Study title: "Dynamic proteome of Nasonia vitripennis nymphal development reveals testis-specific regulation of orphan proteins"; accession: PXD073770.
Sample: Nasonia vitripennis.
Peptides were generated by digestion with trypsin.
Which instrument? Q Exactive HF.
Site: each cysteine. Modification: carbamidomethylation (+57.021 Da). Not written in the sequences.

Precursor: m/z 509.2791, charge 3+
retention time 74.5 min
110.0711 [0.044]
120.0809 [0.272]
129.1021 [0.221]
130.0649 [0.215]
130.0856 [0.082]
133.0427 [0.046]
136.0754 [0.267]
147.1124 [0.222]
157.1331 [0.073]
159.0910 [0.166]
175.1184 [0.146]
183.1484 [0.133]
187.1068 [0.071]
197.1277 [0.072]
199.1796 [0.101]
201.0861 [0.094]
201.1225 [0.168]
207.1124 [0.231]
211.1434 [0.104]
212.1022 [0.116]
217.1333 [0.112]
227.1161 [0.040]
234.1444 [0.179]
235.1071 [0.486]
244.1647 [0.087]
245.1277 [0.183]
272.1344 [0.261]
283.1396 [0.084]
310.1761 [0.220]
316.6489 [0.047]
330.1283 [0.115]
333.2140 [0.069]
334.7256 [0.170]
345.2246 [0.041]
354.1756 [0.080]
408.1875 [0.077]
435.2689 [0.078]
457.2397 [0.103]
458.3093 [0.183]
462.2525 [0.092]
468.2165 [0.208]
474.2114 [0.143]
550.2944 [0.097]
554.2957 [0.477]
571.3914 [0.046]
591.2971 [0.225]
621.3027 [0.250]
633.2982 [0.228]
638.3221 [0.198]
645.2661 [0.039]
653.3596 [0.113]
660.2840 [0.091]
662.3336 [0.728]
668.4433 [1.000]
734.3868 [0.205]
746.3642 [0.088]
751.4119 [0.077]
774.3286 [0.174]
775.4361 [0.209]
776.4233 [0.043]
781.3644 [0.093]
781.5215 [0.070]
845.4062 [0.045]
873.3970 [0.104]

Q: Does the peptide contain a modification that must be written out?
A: None to report.

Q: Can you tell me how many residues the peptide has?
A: Residues: 15.

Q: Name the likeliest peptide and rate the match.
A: NPAANLGLIAEEVSK
Match confidence: 0.99

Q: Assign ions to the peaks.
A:
- y1-H2O, 129.1021
- y1-NH3, 130.0856
- y1, 147.1124
- b2, 212.1022
- y2, 234.1444
- b3, 283.1396
- AEE internal, 330.1283
- y3, 333.2140
- b4, 354.1756
- y4, 462.2525
- b5, 468.2165
- y5, 591.2971
- b7-NH3, 621.3027
- b7, 638.3221
- y6, 662.3336
- b8-NH3, 734.3868
- b8, 751.4119
Another precursor seems to contribute: YAIPIIIGR (2+, m/z 508.32): y1 175.1184, b2 235.1071, y3 345.2246, y4 458.3093, y5 571.3914, y6 668.4433